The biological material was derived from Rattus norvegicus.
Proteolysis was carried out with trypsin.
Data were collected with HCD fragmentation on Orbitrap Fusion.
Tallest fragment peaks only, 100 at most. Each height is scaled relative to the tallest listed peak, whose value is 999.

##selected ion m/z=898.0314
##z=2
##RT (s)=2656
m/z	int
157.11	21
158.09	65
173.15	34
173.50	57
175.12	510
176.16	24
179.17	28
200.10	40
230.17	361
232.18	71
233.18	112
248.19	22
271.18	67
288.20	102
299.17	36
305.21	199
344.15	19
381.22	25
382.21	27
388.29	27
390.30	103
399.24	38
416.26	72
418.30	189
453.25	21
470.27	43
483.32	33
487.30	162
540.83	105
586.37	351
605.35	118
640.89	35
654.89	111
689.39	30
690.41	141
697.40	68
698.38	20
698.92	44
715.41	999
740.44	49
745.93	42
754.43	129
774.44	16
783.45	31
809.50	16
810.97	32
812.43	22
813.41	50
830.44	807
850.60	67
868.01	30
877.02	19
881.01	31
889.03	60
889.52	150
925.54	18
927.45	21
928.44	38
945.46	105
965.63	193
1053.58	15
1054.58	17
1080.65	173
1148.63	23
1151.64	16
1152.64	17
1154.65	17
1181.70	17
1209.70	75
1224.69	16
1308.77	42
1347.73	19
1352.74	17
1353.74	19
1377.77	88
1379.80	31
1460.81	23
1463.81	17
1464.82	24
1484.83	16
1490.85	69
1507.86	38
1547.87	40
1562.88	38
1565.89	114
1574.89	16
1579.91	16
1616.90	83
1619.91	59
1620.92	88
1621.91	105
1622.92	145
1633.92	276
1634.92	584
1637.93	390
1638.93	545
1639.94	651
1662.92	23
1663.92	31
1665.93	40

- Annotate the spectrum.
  {"175.12": "y1 +R", "288.20": "y2 +L", "416.26": "y3 +Q", "487.30": "y4 +A", "586.37": "y5 +V", "715.41": "y6 +E", "830.44": "y7 +D", "945.46": "y8 +D", "1377.77": "y9 +K(tmtpro)", "689.39": "y9²⁺", "418.30": "b1 +(tmtpro)-L", "850.60": "b2 +K(tmtpro)", "965.63": "b3 +D", "1080.65": "b4 +D", "1209.70": "b5 +E", "605.35": "b5²⁺", "1308.77": "b6 +V", "654.89": "b6²⁺", "1379.80": "b7 +A", "690.41": "b7²⁺", "1507.86": "b8 +Q", "754.43": "b8²⁺", "810.97": "b9²⁺ +L", "157.11": "y1-H2O", "158.09": "y1-NH3", "271.18": "y2-NH3", "399.24": "y3-NH3", "470.27": "y4-NH3", "697.40": "y6-H2O", "698.38": "y6-NH3", "812.43": "y7-H2O", "813.41": "y7-NH3", "927.45": "y8-H2O", "928.44": "y8-NH3", "390.30": "a1", "1181.70": "a5", "889.03": "p-H2O²⁺", "889.52": "p-NH3²⁺", "200.10": "AQ internal", "299.17": "VAQ internal", "344.15": "DEV internal", "305.21": "cleaved tag"}

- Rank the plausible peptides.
  (tmtpro)-LK(tmtpro)DDEVAQLR
Posterior probability: 0.99

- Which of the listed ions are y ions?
  y1, y2, y3, y4, y5, y6, y7, y8 and y9.

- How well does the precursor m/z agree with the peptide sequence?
  The computed m/z is 898.0321; the error is therefore -0.8 ppm.